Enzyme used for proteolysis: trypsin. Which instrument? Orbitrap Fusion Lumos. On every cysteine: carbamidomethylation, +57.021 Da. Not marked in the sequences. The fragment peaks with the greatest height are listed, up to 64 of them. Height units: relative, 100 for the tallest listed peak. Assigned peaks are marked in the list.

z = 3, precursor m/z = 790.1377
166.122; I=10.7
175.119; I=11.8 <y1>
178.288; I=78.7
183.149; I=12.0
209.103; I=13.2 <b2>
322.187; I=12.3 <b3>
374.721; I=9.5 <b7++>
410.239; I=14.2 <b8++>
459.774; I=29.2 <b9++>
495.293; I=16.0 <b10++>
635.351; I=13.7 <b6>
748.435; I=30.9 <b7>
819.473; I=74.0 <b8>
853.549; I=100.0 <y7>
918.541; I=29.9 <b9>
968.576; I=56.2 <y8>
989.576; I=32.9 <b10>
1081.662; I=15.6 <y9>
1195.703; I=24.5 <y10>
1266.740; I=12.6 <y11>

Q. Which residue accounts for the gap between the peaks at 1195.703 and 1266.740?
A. Between the peaks lies a gap of 71.037, matching alanine (A), for which the residue mass is 71.037.

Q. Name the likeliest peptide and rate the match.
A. AHILEALAVALANIDPIIELIR
P(correct): 99%